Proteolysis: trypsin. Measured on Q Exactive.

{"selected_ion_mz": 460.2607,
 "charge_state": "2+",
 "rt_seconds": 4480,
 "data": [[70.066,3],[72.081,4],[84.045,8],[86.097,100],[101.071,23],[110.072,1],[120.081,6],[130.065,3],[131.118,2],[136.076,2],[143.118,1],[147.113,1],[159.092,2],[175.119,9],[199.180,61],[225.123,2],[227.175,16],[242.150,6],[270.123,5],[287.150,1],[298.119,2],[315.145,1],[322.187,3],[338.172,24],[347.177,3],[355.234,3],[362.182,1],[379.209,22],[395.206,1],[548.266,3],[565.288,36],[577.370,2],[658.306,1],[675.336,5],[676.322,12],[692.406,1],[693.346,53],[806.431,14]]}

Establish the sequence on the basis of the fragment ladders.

The precursor's neutral mass is 918.507 Da, given m/z 460.2607 and charge 2+.

Stepping through the y ions from the C-terminus, beginning from water plus a proton (19.018):
y1 175.119: +156.101 = R
y2 322.187: +147.068 = F
y3 379.209: +57.022 = G
y4 565.288: +186.079 = W
y5 693.346: +128.058 = Q
y6 806.431: +113.085 = L/I
From the last y ion up to MH+: 113.08 = L/I

From the N-terminus, the b series, with one proton (1.007) as its origin:
b2 227.175: +226.168 = a gap consistent with L/I + L/I
b3 355.234: +128.059 = Q

The assignment is LLQWGFR, and calculation gives its mass as 918.508 Da. Note that the steps do not separate L from I.

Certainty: firm
Annotation: y1 (175.119) | y2 (322.187) | y3 (379.209) | y4 (565.288) | y5 (693.346) | y5^2 (347.177) | y6 (806.431) | b2 (227.175) | b3 (355.234) | y3-NH3 (362.182) | y4-NH3 (548.266) | y5-NH3 (676.322) | y6-NH3^2 (395.206) | a2 (199.180) | internal LQ (242.150) | internal QW-CO (287.150) | internal QW (315.145) | immonium Q-NH3 (84.045) | immonium L/I (86.097) | immonium Q (101.071) | immonium F (120.081) | immonium W (159.092)